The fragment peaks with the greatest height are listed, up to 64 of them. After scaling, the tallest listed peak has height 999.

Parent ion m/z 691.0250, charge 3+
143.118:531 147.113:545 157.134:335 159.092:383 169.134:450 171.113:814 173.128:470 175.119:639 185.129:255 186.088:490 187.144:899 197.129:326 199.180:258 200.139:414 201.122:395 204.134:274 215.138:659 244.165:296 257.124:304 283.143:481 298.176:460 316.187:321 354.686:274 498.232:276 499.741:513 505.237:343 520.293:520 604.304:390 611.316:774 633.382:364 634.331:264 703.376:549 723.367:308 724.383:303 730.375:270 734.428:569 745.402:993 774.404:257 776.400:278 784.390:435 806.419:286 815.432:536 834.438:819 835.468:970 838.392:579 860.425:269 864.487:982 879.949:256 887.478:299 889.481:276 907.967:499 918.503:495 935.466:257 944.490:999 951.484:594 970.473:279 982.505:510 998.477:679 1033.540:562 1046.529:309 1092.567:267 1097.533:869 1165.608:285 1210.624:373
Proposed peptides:
- GAGAFGYLEITHDITKYSK, good
Mods: none
Formula: C95H143N23O29
Calculated monoisotopic mass: 2070.0422 Da
Error: +5.3 ppm
Backbone bonds with an ion: 7 of 18
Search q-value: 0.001
Taxon: Nasonia vitripennis
Neutral mass: 2070.053 Da
Residues whose order the peaks leave open: G1-G3, G6-Y7, L8-I10, T11-I14, T15-S18
Labelled peaks:
143.118 531 unassigned
147.113 545 y1
157.134 335 unassigned
159.092 383 unassigned
169.134 450 unassigned
171.113 814 unassigned
173.128 470 unassigned
175.119 639 unassigned
185.129 255 unassigned
186.088 490 b3
187.144 899 unassigned
197.129 326 unassigned
199.180 258 unassigned
200.139 414 unassigned
201.122 395 unassigned
204.134 274 unassigned
215.138 659 unassigned
244.165 296 unassigned
257.124 304 b4
283.143 481 unassigned
298.176 460 unassigned
316.187 321 unassigned
354.686 274 unassigned
498.232 276 unassigned
499.741 513 unassigned
505.237 343 unassigned
520.293 520 unassigned
604.304 390 unassigned
611.316 774 unassigned
633.382 364 unassigned
634.331 264 unassigned
703.376 549 unassigned
723.367 308 b14 2+
724.383 303 y12 2+
730.375 270 unassigned
734.428 569 unassigned
745.402 993 unassigned
774.404 257 unassigned
776.400 278 unassigned
784.390 435 unassigned
806.419 286 unassigned
815.432 536 unassigned
834.438 819 y14 2+
835.468 970 unassigned
838.392 579 unassigned
860.425 269 unassigned
864.487 982 unassigned
879.949 256 unassigned
887.478 299 unassigned
889.481 276 unassigned
907.967 499 y15 2+
918.503 495 unassigned
935.466 257 unassigned
944.490 999 unassigned
951.484 594 unassigned
970.473 279 unassigned
982.505 510 unassigned
998.477 679 unassigned
1033.540 562 unassigned
1046.529 309 unassigned
1092.567 267 y9
1097.533 869 unassigned
1165.608 285 unassigned
1210.624 373 unassigned
Another precursor seems to contribute: VALDM[+15.9949]TTLTIMR (2+, m/z 690.87): 171.113 -> b2 | 175.119 -> y1 | 520.293 -> y4 | 835.468 -> y7 | 982.505 -> y8 | 1097.533 -> y9 | 1210.624 -> y10

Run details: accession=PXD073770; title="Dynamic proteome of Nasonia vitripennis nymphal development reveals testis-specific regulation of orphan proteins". Material from Nasonia vitripennis was analysed. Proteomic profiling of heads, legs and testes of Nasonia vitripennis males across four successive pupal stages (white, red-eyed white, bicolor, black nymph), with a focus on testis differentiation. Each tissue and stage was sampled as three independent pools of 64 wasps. The digestion used trypsin. Mass spectrometer: Q Exactive HF.